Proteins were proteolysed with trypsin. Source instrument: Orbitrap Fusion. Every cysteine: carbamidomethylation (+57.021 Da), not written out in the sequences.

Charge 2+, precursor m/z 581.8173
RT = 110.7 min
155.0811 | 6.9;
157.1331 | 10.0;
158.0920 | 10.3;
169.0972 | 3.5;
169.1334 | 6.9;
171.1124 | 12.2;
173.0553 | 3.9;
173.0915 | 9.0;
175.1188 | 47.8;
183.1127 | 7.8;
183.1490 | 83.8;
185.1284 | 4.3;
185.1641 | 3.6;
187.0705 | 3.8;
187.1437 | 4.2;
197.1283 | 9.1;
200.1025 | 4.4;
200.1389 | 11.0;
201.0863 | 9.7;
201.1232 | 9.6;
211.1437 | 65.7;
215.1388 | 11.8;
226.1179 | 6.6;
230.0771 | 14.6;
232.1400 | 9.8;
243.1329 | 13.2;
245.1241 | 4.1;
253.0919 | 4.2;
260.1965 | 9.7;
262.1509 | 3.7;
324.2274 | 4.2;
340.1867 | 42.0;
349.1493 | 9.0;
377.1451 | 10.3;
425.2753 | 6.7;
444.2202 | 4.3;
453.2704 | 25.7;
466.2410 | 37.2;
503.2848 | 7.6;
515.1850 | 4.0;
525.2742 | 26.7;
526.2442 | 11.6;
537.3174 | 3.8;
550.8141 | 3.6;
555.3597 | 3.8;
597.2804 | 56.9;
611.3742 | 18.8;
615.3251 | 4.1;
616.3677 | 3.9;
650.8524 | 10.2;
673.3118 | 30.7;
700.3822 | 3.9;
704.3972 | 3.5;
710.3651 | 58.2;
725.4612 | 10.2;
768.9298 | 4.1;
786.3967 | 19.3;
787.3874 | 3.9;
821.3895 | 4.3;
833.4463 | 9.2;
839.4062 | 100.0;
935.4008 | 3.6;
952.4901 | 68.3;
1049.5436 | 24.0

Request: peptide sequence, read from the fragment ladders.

Precursor m/z 581.8173, charge 2+, neutral mass 1161.620 Da.

y series, reading in from the C-terminus, initial value water plus a proton (19.018):
y1 175.1188: +156.1010 = R
y2 262.1509: +87.0321 = S
y4 466.2410: +204.0901 = possibly F + G
y5 597.2804: +131.0394 = M
y6 710.3651: +113.0847 = L/I
y7 839.4062: +129.0411 = E
y8 952.4901: +113.0839 = L/I
y9 1049.5436: +97.0535 = P
MH+ minus the last y ion: 113.08 = L/I

We read the b series from the N-terminus, starting from a proton (1.007):
b2 211.1437: +210.1364 = possibly L/I + P
b3 324.2274: +113.0837 = L/I
b4 453.2704: +129.0430 = E

That gives LPLELM(204.0901 Da)SR; these steps do not settle the rest. Mass does not tell L from I, so L stands for either.

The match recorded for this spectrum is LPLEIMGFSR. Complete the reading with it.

The gap of 204.0901 is GF, calculated 204.090.
The peptide's calculated mass is 1161.622 Da.

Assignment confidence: 0.99
Peak annotations:
* 158.0920 = y1-NH3+
* 175.1188 = y1+
* 183.1490 = a2+
* 211.1437 = b2+
* 215.1388 = internal LE-CO
* 243.1329 = internal LE
* 245.1241 = y2-NH3+
* 262.1509 = y2+
* 324.2274 = b3+
* 340.1867 = internal PLE
* 425.2753 = a4+
* 453.2704 = b4+
* 466.2410 = y4+
* 525.2742 = y9++
* 597.2804 = y5+
* 710.3651 = y6+
* 821.3895 = y7-H2O+
* 839.4062 = y7+
* 952.4901 = y8+
* 1049.5436 = y9+